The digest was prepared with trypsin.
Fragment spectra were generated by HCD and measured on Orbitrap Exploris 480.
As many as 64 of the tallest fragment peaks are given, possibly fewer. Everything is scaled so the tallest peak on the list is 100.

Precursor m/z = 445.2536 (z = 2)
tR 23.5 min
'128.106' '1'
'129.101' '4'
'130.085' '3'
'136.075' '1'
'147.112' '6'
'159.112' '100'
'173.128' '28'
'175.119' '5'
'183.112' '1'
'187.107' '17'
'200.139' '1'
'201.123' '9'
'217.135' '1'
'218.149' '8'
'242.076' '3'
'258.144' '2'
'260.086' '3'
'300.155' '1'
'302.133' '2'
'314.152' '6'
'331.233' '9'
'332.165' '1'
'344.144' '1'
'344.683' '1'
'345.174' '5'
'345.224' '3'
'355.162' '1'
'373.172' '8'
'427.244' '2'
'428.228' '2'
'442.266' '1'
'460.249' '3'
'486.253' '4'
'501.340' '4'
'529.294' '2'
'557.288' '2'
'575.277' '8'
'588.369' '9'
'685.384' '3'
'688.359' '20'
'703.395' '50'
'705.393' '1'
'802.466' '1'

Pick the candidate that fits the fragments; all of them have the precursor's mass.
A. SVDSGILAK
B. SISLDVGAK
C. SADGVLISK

Choose A, SVDSGILAK. Ion types: b and y; matched: 9 for A, 4 for B and 2 for C.

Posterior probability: 0.99
Marked peaks: a2 (159.112), y7 (703.395), b2 (187.107), y6 (588.369), y3 (331.233), y2-NH3 (201.123), int DSGI (373.172), y2 (218.149), y1 (147.112), y1-H2O (129.101), y5 (501.340), int DSG (260.086), y7-H2O (685.384), y1-NH3 (130.085), int DSG-H2O (242.076), int SGI (258.144), b3 (302.133), y2-H2O (200.139), y8 (802.466)